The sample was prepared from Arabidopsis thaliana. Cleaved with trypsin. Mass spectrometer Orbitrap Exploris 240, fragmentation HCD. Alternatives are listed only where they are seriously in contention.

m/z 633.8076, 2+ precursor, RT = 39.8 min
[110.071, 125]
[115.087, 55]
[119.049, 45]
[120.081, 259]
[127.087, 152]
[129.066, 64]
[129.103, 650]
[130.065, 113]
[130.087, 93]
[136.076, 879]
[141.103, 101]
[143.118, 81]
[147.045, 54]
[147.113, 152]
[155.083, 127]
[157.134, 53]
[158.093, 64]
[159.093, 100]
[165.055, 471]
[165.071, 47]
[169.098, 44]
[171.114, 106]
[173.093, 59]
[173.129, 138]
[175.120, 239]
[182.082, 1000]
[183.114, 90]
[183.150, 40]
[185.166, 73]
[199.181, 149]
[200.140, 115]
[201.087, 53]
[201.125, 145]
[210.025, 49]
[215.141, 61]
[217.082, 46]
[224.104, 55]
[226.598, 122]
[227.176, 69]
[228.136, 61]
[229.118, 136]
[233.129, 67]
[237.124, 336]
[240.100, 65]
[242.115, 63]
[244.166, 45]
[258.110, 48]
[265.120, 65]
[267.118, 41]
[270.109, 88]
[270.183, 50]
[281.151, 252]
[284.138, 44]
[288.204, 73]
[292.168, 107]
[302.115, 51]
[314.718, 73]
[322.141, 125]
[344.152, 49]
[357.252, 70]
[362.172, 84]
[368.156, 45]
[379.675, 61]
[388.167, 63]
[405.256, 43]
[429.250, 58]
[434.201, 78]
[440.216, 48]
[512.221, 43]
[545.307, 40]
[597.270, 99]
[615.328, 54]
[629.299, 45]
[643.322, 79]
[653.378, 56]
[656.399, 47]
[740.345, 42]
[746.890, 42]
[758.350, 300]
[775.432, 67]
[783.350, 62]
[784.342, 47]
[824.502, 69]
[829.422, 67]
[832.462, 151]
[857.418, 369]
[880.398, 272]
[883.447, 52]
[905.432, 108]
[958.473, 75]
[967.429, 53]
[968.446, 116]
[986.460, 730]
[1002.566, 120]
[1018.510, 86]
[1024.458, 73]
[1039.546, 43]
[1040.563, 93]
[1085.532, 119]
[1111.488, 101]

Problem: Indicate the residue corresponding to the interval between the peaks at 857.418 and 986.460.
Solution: The separation is 129.042, consistent with glutamate (E) at residue mass 129.043.

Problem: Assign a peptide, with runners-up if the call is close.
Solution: KAEQWN[+0.9840]VEVY
Confidence: good

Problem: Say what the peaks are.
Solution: {"182.082": "y1", "281.151": "y2", "200.140": "b2", "643.322": "b5", "758.350": "b6", "379.675": "b6^2", "857.418": "b7", "986.460": "b8", "1085.532": "b9", "183.114": "b2-17", "440.216": "b4-17", "740.345": "b6-18", "968.446": "b8-18", "615.328": "a5", "829.422": "a7", "958.473": "a8", "136.076": "imm Y", "159.093": "imm W"}

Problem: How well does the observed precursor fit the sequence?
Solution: By calculation the m/z is 633.8037, which means an error of +6.2 ppm.

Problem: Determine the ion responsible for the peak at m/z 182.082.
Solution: Identity of m/z 182.082: y1 - the last residue (Y), charge 1+.

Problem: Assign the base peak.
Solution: The ion y1 gives the peak at m/z 182.082; it corresponds to the last residue (Y), charge 1+.

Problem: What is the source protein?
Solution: Ferredoxin--NADP reductase, leaf isozyme 2, chloroplastic (LFNR2, Q8W493), residues 360 to 369; the same sequence is also encoded elsewhere (other genes: 1).